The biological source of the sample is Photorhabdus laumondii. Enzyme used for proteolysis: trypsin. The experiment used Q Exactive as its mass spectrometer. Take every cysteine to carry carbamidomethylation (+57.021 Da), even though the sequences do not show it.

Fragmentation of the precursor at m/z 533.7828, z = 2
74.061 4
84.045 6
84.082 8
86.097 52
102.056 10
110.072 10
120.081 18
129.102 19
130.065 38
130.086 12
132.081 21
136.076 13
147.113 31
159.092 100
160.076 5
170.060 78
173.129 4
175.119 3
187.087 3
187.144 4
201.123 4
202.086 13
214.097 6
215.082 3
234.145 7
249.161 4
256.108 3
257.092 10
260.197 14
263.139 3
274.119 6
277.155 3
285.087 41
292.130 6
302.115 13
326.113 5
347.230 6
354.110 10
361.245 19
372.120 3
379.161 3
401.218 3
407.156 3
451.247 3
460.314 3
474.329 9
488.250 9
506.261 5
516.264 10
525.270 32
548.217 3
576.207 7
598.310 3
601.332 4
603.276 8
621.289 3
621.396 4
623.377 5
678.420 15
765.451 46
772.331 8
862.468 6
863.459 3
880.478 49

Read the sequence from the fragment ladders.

For precursor m/z 533.7828 and charge 2+: neutral mass 1065.551 Da.

Take water plus a proton (19.018) as the start and read the y series from the C-terminus:
y1 147.113: +128.095 = K
y2 260.197: +113.084 = L/I
y3 361.245: +101.048 = T
y4 474.329: +113.084 = L/I
y5 621.396: +147.067 = F
y6 678.420: +57.024 = G
y7 765.451: +87.031 = S
y8 880.478: +115.027 = D
MH+ minus the last y ion: 186.08 = W

The peptide matched here is WDSGFLTIK; its mass is calculated as 1065.549 Da. The masses do not tell L from I, so that choice is not read from the ladders.

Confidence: secure
Marked peaks:
| m/z | ion |
|---|---|
| 74.06 | imm. T |
| 84.08 | imm. K-NH3 |
| 86.10 | imm. L/I |
| 120.08 | imm. F |
| 129.10 | y1-H2O |
| 130.09 | y1-NH3 |
| 147.11 | y1 |
| 159.09 | imm. W |
| 260.20 | y2 |
| 274.12 | a2 |
| 292.13 | int(SGF) |
| 302.12 | b2 |
| 361.25 | y3 |
| 407.16 | int(DSGF) |
| 474.33 | y4 |
| 525.27 | precursor-NH3(2+) |
| 621.40 | y5 |
| 678.42 | y6 |
| 765.45 | y7 |
| 862.47 | y8-H2O |
| 863.46 | y8-NH3 |
| 880.48 | y8 |